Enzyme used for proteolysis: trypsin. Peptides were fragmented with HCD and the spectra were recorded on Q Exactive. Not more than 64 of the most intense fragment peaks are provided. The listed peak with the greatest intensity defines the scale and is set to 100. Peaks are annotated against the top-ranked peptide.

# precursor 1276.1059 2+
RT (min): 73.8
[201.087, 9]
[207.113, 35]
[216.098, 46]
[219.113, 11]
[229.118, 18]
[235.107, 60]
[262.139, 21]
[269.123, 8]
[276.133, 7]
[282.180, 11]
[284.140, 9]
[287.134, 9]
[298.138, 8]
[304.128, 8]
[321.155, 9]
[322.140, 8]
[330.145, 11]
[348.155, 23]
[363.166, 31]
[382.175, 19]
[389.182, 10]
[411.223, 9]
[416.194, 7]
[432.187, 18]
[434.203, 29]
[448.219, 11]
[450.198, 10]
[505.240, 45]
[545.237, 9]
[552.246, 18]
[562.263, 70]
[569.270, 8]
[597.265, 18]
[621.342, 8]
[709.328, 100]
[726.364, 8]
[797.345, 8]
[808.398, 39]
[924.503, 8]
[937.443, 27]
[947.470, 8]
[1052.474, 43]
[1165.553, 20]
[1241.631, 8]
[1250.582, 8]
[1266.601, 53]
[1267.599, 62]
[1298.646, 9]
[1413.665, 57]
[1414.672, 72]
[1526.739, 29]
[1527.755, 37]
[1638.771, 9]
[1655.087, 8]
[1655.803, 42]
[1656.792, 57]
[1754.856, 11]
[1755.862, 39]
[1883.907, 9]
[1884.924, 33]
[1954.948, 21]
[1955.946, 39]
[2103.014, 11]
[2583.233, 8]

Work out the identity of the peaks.
y2 +DK = 262.14, y3 +W = 448.22, y4 +G = 505.24, y5 +G = 562.26, y6 +F = 709.33, y7 +V = 808.40, y8 +E = 937.44, y9 +D = 1052.47, y10 +I = 1165.55, y11 +T = 1266.60, y12 +F = 1413.67, y13 +L = 1526.74, y14 +E = 1655.80, y15 +V = 1754.86, y16 +E = 1883.91, y17 +A = 1954.95, b2 +YA = 235.11, b3 +S = 322.14, b4 +Q = 450.20, b5 +F = 597.27, b7 +AE = 797.35, y5-NH3 = 545.24, y14-NH3 = 1638.77, b3-H2O = 304.13, b4-H2O = 432.19, a2 = 207.11, a5 = 569.27, parent-NH3^2 = 1267.60, int AE = 201.09, int SQ = 216.10, int FA = 219.11, int EV = 229.12, int ASQ-H2O = 269.12, int QF = 276.13, int ASQ = 287.13, int FAE-H2O = 330.15, int FAE = 348.16, int SQF = 363.17, int ASQF = 434.20, y12 iso1 = 1414.67, y13 iso1 = 1527.76, y14 iso1 = 1656.79, y17 iso1 = 1955.95

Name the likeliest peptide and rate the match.
1. YASQFAEVELFTIDEVFGGWDK | 99%

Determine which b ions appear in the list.
b2, b3, b4, b5 and b7.

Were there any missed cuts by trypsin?
Missed sites: 0.

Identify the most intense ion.
That's y6 at m/z 709.328, in other words the last 6 residues (FGGWDK), charge 1+.

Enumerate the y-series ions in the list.
y2, y3, y4, y5, y6, y7, y8, y9, y10, y11, y12, y13, y14, y15, y16 and y17.